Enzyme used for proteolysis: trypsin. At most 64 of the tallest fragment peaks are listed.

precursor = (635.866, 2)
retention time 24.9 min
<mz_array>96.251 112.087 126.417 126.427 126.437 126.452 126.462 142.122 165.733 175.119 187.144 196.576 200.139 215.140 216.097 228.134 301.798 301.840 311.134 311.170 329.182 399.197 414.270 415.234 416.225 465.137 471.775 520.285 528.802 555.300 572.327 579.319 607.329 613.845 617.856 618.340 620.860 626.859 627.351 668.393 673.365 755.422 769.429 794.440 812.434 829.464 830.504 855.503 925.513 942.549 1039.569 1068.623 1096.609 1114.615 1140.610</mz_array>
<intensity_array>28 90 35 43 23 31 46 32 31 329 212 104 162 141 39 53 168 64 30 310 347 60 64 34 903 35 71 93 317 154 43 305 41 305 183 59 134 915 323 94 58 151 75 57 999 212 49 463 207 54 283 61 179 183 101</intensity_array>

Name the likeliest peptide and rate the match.
LTNLGSLRPGSR - 0.99

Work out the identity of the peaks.
imm. R-NH3 = 112.09, y1 = 175.12, a2 = 187.14, internal NL-CO = 200.14, b2 = 215.14, internal TN = 216.10, internal NL = 228.13, b3-H2O = 311.17, b3 = 329.18, y4-NH3 = 399.20, y8^2+ = 415.23, y4 = 416.23, y9^2+ = 471.78, y10-NH3^2+ = 520.29, y10^2+ = 528.80, y5-NH3 = 555.30, y5 = 572.33, y11^2+ = 579.32, p-H2O^2+ = 626.86, p-NH3^2+ = 627.35, y7-NH3 = 755.42, y8-NH3 = 812.43, y8 = 829.46, b8 = 855.50, y9-NH3 = 925.51, y9 = 942.55, y10-NH3 = 1039.57, b11 = 1096.61, y11-NH3 = 1140.61

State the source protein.
Riboflavin synthase (SMACR_05191, A0A8S8ZVS3), residues 79 to 90.

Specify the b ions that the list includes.
b2, b3, b8 and b11.

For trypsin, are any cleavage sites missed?
None were missed.